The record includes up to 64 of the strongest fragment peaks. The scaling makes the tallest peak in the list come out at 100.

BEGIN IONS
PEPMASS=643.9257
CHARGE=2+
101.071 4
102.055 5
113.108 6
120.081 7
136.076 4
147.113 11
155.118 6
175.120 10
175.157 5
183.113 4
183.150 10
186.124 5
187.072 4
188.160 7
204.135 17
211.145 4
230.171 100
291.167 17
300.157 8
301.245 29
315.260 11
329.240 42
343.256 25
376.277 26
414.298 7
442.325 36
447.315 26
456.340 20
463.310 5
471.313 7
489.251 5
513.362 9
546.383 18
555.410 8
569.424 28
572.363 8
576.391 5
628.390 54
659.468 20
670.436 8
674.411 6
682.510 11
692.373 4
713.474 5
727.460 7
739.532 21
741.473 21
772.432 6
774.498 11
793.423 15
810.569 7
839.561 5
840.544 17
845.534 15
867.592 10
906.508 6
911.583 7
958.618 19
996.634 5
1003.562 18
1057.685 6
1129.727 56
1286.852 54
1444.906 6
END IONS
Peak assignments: 376.277 y1, 447.315 y2, 546.383 y3, 659.468 y4, 774.498 y5, 845.534 y6, 958.618 y7, 329.240 b1, 442.325 b2, 513.362 b3, 628.390 b4, 741.473 b5, 840.544 b6, 911.583 b7, 301.245 a1, 713.474 a5, 1286.852 parent, 300.157 internal-LAD, 230.171 cleaved tag
Suggested sequence: (+229.16)-VLADIVAK(+229.16) - almost certain
Mods: a TMT 6/10/11-plex tag on the N-terminus and a TMT 6/10/11-plex tag on K8; Formula: C54[13C]8H109N11[15N]2O15; Monoisotopic mass: 1285.8375 Da; Precursor mass error: -0.5 ppm; Bonds covered: 7 of 7; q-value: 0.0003; Precursor neutral mass: 1285.837 Da

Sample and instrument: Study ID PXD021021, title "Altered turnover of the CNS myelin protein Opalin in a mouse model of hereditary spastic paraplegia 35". Material from Mus musculus was analysed. Recorded for this sample: material: brain myelin; mixed conditions: wild type and FA2H knockout at 6, 13 and 17 months. The digesting enzyme was trypsin. Mass spectrometer used: LTQ Orbitrap Velos. Note that fragments of known charge are reported as if singly charged.